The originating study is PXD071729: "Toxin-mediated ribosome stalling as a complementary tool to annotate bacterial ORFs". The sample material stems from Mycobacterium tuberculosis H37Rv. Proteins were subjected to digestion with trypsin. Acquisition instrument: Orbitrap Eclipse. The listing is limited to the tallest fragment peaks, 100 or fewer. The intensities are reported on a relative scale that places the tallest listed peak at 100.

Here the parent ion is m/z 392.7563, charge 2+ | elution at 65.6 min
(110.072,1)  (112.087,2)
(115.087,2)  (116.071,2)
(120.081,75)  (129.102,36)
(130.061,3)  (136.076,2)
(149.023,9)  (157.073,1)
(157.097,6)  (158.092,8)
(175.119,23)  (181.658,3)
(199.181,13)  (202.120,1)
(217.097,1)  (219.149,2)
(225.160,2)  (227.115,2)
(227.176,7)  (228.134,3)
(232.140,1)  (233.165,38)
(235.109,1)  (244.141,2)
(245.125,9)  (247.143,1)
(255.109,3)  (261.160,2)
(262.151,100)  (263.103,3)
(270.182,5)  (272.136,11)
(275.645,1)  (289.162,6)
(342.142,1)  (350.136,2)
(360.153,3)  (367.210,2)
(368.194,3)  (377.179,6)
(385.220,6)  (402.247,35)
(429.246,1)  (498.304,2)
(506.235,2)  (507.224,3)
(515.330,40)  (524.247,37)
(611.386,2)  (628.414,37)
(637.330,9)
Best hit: GVLLLNR (confidence 99%)
PTMs: none | Elemental formula: C35H65N11O9 | Share of listed intensity explained: 38% | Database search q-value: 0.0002 | From protein: Uracil-DNA glycosylase (ung, P9WFQ9) | Protein's organism: Mycobacterium tuberculosis | Measured neutral mass: 783.498 Da | Stretches of unproven order: G1-V2
Identified fragments: immonium R-NH3 (112.087) | a2 (129.102) | b2 (157.097) | y1-NH3 (158.092) | y1 (175.119) | b3 (270.182) | y2-NH3 (272.136) | y2 (289.162) | y3-NH3 (385.220) | y3 (402.247) | y4-NH3 (498.304) | y4 (515.330) | y5-NH3 (611.386) | y5 (628.414)